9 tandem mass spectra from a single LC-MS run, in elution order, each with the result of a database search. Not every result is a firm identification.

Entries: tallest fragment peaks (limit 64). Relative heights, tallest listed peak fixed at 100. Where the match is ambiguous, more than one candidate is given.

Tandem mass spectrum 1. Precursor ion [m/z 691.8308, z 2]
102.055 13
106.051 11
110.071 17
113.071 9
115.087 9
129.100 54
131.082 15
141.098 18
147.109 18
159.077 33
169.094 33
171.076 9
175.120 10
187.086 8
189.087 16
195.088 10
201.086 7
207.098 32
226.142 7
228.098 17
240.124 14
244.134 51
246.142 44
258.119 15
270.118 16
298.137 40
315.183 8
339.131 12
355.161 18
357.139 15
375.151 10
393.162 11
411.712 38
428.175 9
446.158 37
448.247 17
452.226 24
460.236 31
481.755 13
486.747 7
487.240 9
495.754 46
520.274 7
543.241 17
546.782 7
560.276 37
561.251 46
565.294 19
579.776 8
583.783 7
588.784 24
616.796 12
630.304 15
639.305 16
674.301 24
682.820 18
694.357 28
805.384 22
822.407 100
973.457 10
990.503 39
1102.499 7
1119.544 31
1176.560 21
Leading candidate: unassigned
Neutral mass: 1381.647 Da

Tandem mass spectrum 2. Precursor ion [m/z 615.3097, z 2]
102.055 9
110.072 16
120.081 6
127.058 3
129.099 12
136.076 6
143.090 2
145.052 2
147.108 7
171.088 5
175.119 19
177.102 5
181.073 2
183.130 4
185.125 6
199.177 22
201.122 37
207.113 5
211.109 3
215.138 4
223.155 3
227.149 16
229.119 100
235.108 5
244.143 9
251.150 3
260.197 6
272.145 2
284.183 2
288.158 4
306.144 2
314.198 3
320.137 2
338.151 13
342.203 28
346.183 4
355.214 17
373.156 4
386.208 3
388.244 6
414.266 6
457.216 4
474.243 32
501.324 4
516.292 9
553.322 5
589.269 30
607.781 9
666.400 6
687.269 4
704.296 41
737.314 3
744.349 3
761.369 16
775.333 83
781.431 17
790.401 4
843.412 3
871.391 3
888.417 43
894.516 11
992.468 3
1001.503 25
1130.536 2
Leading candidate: VEIHGLC(mmts)KER
Conf.: 45%
Next best: something unlisted (confidence 55%)
Neutral mass: 1228.605 Da
Peak identities: 102.055 -> immonium E, 110.072 -> immonium H, 175.119 -> y1, 201.122 -> a2, 211.109 -> b2-H2O, 229.119 -> b2, 342.203 -> b3, 871.391 -> y7-NH3, 888.417 -> y7, 1001.503 -> y8, 1130.536 -> y9

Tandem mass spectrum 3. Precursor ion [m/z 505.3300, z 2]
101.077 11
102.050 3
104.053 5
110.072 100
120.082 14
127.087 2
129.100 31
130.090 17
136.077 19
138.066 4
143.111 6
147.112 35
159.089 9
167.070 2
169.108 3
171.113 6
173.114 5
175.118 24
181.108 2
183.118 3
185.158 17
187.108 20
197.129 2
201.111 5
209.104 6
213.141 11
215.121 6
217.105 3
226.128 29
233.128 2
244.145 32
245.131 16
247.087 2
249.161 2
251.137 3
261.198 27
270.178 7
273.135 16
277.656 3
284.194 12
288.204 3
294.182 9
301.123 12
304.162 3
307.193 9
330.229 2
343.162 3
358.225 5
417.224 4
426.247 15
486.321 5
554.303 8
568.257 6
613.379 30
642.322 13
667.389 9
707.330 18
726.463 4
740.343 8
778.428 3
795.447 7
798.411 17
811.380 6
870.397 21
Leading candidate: none found
Neutral mass: 1008.645 Da

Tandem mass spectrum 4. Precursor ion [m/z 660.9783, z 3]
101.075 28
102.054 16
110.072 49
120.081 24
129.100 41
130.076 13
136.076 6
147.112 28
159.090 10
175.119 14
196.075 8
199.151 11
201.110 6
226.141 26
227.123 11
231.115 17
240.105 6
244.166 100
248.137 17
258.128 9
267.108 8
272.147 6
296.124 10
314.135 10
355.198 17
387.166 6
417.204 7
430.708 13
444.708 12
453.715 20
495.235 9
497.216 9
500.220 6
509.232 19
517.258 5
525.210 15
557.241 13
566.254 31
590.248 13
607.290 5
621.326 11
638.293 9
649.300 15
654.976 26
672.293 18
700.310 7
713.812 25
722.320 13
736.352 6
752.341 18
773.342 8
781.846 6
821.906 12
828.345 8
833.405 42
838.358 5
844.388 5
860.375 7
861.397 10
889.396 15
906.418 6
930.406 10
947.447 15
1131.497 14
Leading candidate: QFEHLNHQNPDTFEPK
Conf.: 90%
Modified residues: none
Neutral mass: 1979.913 Da
Order not fixed by the main ion series: Q1-H7, T12-E14
Peak identities: 102.054 -> immonium E, 110.072 -> immonium H, 120.081 -> immonium F, 147.112 -> y1, 244.166 -> y2, 248.137 -> a2, 267.108 -> internal EH, 296.124 -> internal PDT-H2O, 314.135 -> internal PDT, 355.198 -> y3-H2O, 387.166 -> b3-H2O, 417.204 -> y7^2, 444.708 -> b7-H2O^2, 453.715 -> b7^2, 509.232 -> b8-NH3^2, 525.210 -> b4-NH3, 566.254 -> b9-NH3^2, 590.248 -> internal PDTFE, 621.326 -> y5, 638.293 -> b5-NH3, 654.976 -> precursor-H2O^3, 672.293 -> b11-NH3^2, 722.320 -> b12-H2O^2, 736.352 -> y6, 752.341 -> b6-NH3, 833.405 -> y7, 844.388 -> y14-H2O^2, 860.375 -> b14-H2O^2, 889.396 -> b7-NH3, 906.418 -> b7, 947.447 -> y8, 1131.497 -> b9-NH3

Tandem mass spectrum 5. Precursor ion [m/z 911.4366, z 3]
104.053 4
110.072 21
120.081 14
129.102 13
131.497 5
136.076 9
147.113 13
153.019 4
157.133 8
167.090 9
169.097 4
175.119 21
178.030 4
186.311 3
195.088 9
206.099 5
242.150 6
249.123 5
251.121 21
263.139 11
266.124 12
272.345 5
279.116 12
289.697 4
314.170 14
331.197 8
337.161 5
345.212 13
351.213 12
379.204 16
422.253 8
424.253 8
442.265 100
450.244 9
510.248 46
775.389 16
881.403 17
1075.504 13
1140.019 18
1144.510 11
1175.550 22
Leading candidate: no confident match
Neutral mass: 2731.288 Da

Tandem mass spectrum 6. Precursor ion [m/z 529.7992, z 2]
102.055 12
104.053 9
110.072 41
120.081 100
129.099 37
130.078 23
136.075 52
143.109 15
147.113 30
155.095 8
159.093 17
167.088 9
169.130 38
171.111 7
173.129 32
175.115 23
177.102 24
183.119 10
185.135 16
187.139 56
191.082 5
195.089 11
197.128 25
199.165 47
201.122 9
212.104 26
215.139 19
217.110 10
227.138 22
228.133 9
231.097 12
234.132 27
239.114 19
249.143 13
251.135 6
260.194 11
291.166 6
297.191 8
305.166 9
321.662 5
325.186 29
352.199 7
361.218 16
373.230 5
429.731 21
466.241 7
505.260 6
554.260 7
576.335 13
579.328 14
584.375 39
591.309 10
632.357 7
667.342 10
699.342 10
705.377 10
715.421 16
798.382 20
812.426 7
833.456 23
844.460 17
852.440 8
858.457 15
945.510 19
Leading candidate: ITEMPNIIK
Conf.: 95%
Modified residues: none
Neutral mass: 1057.584 Da
Order not fixed by the main ion series: P5-I7
Peak identities: 102.055 -> immonium E, 104.053 -> immonium M, 147.113 -> y1, 197.128 -> b2-H2O, 215.139 -> b2, 260.194 -> y2, 554.260 -> b5-H2O, 584.375 -> y5, 715.421 -> y6, 844.460 -> y7, 945.510 -> y8

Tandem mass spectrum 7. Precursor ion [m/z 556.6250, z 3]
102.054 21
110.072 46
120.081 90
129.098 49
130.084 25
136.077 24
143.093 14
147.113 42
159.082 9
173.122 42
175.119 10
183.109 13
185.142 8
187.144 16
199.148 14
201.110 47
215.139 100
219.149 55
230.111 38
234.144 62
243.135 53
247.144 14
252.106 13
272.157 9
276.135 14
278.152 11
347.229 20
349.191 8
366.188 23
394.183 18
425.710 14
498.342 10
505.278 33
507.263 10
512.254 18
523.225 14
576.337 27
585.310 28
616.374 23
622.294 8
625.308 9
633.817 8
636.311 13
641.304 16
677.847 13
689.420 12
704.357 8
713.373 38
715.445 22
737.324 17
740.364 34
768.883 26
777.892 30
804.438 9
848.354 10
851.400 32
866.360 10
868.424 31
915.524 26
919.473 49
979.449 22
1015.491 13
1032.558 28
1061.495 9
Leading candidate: no confident match
Neutral mass: 1666.853 Da

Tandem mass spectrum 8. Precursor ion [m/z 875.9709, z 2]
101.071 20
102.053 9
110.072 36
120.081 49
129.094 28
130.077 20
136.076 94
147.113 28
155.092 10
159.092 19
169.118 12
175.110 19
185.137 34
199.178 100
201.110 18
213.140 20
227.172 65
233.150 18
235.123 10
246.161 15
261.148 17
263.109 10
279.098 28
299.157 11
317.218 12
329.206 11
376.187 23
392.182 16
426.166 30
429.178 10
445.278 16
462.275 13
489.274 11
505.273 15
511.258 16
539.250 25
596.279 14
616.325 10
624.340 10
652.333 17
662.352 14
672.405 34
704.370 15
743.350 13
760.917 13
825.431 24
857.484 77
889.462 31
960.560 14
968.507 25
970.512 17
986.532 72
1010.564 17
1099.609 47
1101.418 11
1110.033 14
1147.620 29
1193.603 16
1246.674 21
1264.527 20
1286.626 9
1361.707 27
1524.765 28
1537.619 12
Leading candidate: none found
Neutral mass: 1749.927 Da

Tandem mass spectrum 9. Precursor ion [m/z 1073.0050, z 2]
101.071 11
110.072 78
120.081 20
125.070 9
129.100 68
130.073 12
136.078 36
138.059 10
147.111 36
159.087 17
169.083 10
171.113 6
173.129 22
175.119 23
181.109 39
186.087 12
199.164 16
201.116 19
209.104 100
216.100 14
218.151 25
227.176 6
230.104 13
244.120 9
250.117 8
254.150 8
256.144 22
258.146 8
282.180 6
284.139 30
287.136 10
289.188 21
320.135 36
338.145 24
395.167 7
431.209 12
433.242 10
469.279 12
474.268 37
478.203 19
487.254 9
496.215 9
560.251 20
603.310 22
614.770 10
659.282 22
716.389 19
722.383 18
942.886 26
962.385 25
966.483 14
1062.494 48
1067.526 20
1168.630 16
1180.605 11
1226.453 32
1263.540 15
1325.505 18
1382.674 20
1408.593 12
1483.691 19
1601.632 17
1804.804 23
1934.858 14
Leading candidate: not identified
Neutral mass: 2143.995 Da
Some peaks fit a peptide that may have been co-isolated: HAEGTYTSDITSYLEGQAAK [z=2] - 147.111 -> y1, 209.104 -> b2, 218.151 -> y2, 289.188 -> y3, 338.145 -> b3, 395.167 -> b4, 474.268 -> y5, 496.215 -> b5, 603.310 -> y6, 659.282 -> b6, 716.389 -> y7, 962.385 -> b9, 966.483 -> y9, 1263.540 -> b12, 1382.674 -> y13

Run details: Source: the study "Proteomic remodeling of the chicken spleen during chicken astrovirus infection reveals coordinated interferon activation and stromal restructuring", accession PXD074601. The material is from Gallus gallus. Experimental condition: strain: specific-pathogen-free White Leghorn; material: spleen; time: 4 days post-infection. Enzyme used for proteolysis: trypsin. The peptides were measured on Q Exactive.